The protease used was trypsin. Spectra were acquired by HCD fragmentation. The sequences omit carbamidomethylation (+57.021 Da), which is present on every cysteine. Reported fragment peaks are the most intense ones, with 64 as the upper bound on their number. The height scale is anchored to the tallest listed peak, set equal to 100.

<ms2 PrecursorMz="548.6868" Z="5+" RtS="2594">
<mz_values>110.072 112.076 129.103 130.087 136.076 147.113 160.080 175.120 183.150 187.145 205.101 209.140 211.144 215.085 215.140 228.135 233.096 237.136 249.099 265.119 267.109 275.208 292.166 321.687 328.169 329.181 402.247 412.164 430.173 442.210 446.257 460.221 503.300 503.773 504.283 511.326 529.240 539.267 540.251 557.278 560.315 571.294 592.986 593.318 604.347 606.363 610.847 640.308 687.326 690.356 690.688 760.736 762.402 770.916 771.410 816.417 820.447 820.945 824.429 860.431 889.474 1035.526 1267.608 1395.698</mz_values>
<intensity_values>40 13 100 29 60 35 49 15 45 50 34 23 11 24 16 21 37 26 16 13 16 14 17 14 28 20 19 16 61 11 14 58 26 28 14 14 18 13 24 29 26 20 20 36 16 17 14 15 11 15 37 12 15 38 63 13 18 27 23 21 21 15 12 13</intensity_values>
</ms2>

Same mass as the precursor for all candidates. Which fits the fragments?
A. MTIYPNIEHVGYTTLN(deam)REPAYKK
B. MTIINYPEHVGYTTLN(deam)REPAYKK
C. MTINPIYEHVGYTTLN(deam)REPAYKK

(C)
Matching b and y ions: 12 for A, 12 for B and 17 for C.

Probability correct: 0.90
Ions assigned:
H immonium: 110.072
y1-H2O+: 129.103
y1-NH3+: 130.087
Y immonium: 136.076
y1+: 147.113
int. PI-CO: 183.150
int. TI-CO: 187.145
a2+: 205.101
int. HV-CO: 209.140
int. PI: 211.144
b2-H2O+: 215.085
int. TI: 215.140
int. IN: 228.135
b2+: 233.096
int. HV: 237.136
int. EH-H2O: 249.099
int. YT: 265.119
int. EH: 267.109
y2+: 275.208
int. YK: 292.166
b3-H2O+: 328.169
int. YEH-H2O: 412.164
int. YEH: 430.173
b4-H2O+: 442.210
y7++: 446.257
b4+: 460.221
y8++: 503.773
b5-H2O+: 539.267
b5-NH3+: 540.251
b5+: 557.278
y9++: 560.315
y15+++: 593.318
y5+: 606.363
y10++: 610.847
y17+++: 690.688
y19+++: 760.736
y13-H2O++: 762.402
y13++: 771.410
b7-NH3+: 816.417
y14++: 820.945
y15++: 889.474
y17++: 1035.526